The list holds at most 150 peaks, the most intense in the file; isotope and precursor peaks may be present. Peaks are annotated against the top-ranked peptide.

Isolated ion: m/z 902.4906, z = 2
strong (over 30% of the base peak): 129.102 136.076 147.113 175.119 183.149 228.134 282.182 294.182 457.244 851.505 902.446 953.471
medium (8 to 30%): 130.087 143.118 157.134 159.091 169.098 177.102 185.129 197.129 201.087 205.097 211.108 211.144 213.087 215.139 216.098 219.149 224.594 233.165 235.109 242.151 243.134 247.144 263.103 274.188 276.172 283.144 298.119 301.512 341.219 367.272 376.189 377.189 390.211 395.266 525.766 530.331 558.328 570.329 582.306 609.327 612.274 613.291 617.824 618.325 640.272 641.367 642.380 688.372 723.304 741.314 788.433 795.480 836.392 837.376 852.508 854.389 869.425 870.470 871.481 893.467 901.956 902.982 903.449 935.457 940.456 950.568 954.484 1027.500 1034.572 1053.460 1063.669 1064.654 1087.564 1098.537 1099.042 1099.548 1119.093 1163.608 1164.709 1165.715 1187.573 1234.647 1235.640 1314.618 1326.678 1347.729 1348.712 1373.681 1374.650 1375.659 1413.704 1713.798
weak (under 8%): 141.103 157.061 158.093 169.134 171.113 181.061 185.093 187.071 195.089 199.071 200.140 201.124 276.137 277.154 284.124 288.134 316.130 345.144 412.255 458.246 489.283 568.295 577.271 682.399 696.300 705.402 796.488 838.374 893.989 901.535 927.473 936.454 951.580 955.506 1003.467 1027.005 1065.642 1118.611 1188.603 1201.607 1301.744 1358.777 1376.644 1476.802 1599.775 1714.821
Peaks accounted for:
147.113	y1
294.182	y2
457.244	y3
570.329	y4
641.367	y5
851.505	y7
950.568	y8
1164.709	y10
1358.777	y12
216.098	b2
345.144	b3
640.272	b6
741.314	b7
953.471	b9
525.766	b10++
1163.608	b11
582.306	b11++
1234.647	b12
617.824	b12++
1347.729	b13
129.102	y1-H2O
130.087	y1-NH3
276.172	y2-H2O
277.154	y2-NH3
642.380	y11-H2O++
199.071	b2-NH3
723.304	b7-H2O
836.392	b8-H2O
837.376	b8-NH3
935.457	b9-H2O
612.274	a6
157.134	int(LA-CO)
169.134	int(VP-CO)
183.149	int(PL-CO)
185.129	int(LA)
195.089	int(GH)
197.129	int(VP)
211.144	int(PL)
215.139	int(TI)
282.182	int(PLA)
395.266	int(PLAL)
558.328	int(PLALY)
705.402	int(PLALYF)
136.076	Imm-Y
458.246	y3 isotope
618.325	b12++ isotope
838.374	b8-NH3 isotope
852.508	y7 isotope
936.454	b9-H2O isotope
1165.715	y10 isotope
1235.640	b12 isotope
Putative peptide: SQETGHTIVPLALYFK
Assignment confidence: firm
Could also be: -
Monoisotopic mass: 1802.9567 Da
Intensity explained: 45%
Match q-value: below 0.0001
Species: Streptomyces peucetius
Measured neutral mass: 1802.967 Da

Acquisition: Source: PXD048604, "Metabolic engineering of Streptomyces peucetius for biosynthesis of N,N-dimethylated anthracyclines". Sample from Streptomyces peucetius subsp. caesius. Digested with trypsin. Note that the data were acquired on Q Exactive HF with HCD fragmentation.